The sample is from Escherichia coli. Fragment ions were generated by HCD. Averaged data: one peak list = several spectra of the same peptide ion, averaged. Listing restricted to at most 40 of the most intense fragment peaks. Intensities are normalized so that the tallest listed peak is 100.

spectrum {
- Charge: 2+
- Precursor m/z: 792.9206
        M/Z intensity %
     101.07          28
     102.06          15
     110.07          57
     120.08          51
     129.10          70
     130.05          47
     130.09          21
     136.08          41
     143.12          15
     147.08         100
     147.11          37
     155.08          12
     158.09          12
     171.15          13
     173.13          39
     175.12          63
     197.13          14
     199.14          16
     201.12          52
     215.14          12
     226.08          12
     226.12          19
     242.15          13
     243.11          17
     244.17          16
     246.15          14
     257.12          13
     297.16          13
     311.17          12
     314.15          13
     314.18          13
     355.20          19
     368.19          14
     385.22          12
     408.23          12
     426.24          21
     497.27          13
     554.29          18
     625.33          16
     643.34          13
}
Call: SLATAAGAVAGGVAGQGVQ
Assignment confidence: low
Not ruled out: n/a
Interpreted peaks:
101.07 → imm(Q)
130.05 → y1-NH3
147.08 → y1
173.13 → a2
201.12 → b2
242.15 → AVA internal
243.11 → GQG internal
244.17 → a3
246.15 → y2
257.12 → AGQ internal
314.15 → AGQG internal
355.20 → b4-H2O
426.24 → b5-H2O
497.27 → b6-H2O
554.29 → b7-H2O
625.33 → b8-H2O
643.34 → b8